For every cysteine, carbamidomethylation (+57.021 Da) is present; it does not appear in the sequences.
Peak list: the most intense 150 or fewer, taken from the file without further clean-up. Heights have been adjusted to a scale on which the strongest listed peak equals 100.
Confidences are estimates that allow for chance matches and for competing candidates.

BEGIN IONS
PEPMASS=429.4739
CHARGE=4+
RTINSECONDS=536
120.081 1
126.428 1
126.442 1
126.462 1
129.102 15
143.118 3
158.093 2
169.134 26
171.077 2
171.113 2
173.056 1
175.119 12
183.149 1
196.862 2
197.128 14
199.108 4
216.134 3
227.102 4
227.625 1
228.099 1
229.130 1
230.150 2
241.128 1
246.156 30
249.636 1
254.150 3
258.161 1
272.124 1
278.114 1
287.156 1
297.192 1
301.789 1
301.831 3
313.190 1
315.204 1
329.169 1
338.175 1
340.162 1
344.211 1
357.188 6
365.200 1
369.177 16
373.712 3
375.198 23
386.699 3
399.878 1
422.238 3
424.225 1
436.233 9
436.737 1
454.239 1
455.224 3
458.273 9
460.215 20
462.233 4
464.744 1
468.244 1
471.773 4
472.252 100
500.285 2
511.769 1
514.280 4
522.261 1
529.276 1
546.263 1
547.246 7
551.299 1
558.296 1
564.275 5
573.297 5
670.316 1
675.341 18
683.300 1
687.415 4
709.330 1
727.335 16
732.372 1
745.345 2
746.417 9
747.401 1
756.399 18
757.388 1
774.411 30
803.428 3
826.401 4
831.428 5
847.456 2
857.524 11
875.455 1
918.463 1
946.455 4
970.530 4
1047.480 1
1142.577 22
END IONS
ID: TRSDSKVPVGDTPEAR
Confidence: 0.99
Other candidates: none
Formula: C70H119N23O27 | Theoretical neutral mass: 1713.8646 Da | Bond coverage: 12 of 15 | Protein: RNB domain-containing protein (SMACR_07544, A0A8S8ZWR5) | Position in protein: 1287-1302 | Organism: Sordaria macrospora | Measured neutral mass: 1713.866 Da
Ions assigned: 158.093 [y1-NH3]; 169.134 [int. VP-CO]; 171.113 [int. TP-CO]; 173.056 [int. GD]; 175.119 [y1]; 197.128 [int. VP]; 199.108 [int. TP]; 216.134 [int. SK]; 227.102 [int. PE]; 227.625 [y4-H2O++]; 229.130 [y2-NH3]; 241.128 [b2-NH3]; 246.156 [y2]; 254.150 [int. PVG]; 272.124 [int. VGD]; 287.156 [y5++]; 297.192 [int. SKV-H2O]; 315.204 [int. SKV]; 329.169 [b6-H2O++]; 338.175 [b6++]; 357.188 [y3-H2O]; 369.177 [int. PVGD]; 375.198 [y3]; 436.233 [b8++]; 436.737 [b8++ M+1]; 454.239 [y4-H2O]; 455.224 [y4-NH3]; 460.215 [b4]; 462.233 [y9-H2O++]; 472.252 [y4]; 511.769 [y10-H2O++]; 514.280 [b10++]; 547.246 [b5]; 573.297 [y5]; 670.316 [y6-H2O]; 675.341 [b6]; 727.335 [y7-H2O]; 745.345 [y7]; 746.417 [a7]; 756.399 [b7-H2O]; 757.388 [b7-NH3]; 774.411 [b7]; 826.401 [y8-H2O]; 970.530 [b9]; 1142.577 [b11]

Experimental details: The sample originates from Sordaria macrospora. Conditions of this sample: strain: R19027 (wild type); genotype: wild type; genome: PRJNA391581; material: mycelium; time: 7 days; medium: BMM liquid medium; method: trypsin digestion, pH 8. Protein digestion was performed with trypsin.